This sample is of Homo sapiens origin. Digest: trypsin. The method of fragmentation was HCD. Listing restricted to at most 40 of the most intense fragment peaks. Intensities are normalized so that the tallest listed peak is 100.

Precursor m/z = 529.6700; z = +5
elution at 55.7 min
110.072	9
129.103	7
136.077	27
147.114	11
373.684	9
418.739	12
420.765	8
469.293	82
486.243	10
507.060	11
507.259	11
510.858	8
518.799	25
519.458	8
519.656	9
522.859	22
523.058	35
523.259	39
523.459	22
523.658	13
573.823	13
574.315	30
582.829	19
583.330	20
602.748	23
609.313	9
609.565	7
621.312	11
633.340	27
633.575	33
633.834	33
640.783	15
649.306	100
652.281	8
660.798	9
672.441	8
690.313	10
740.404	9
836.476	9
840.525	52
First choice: NPYHNLM[Oxidation]HAADVTQTVHYLLYK
ID confidence: 0.90
Modified residues: oxidation on M7
Monoisotopic mass: 2643.2904 Da
Precursor error: +8.8 ppm
Matched intensity: 38%
Source protein: Dual specificity calcium/calmodulin-dependent 3',5'-cyclic nucleotide phosphodiesterase 1C (PDE1C, Q14123)
Taxon: Homo sapiens
Precursor neutral mass: 2643.314 Da
Order taken from the database: N1-A10, T15-V16, Y18-Y21
Labelled peaks:
m/z 110.07: H immonium
m/z 129.10: y1-H2O
m/z 136.08: Y immonium
m/z 147.11: y1
m/z 418.74: y6++
m/z 518.80: y8++
m/z 573.82: y9-H2O++
m/z 574.32: y9-NH3++
m/z 582.83: y9++
m/z 583.33: y9++ isotope
m/z 640.78: b11++
m/z 649.31: b17+++
m/z 690.31: b12++
m/z 740.40: y12++
m/z 836.48: y6